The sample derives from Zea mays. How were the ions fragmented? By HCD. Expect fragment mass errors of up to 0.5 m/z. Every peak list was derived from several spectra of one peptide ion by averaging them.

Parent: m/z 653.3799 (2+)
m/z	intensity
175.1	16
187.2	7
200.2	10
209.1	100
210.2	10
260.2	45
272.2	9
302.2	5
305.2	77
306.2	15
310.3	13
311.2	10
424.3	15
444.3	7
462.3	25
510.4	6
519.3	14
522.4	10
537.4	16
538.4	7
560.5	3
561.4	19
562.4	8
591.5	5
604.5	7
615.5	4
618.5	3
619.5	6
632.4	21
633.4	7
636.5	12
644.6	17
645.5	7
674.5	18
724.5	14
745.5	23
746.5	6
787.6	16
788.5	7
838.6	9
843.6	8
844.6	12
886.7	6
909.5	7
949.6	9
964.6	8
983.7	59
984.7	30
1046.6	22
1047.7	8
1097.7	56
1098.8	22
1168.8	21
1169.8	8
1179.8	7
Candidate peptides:
1) HANPVLLVSDLK, 0.99
Mods: none
Elemental formula: C59H100N16O17
Theoretical neutral mass: 1304.7452 Da
Intensity explained: 73%
Bond coverage: 9 of 11
Explained peaks: {"b(2)": 209.1, "y(2)": 260.2, "b(3)-H2O": 305.2, "y(4)-H2O": 444.3, "y(4)": 462.3, "b(5)": 519.3, "y(5)": 561.4, "y(5) isotope": 562.4, "a(6)": 604.5, "b(6)-NH3": 615.5, "b(6)": 632.4, "b(6) isotope": 633.4, "p-H2O++": 644.6, "y(6)": 674.5, "b(7)": 745.5, "b(7) isotope": 746.5, "y(7)": 787.6, "y(7) isotope": 788.5, "b(8)": 844.6, "y(8)": 886.7, "y(9)": 983.7, "y(9) isotope": 984.7, "b(10)": 1046.6, "b(10) isotope": 1047.7, "y(10)": 1097.7, "y(10) isotope": 1098.8, "y(11)": 1168.8, "y(11) isotope": 1169.8}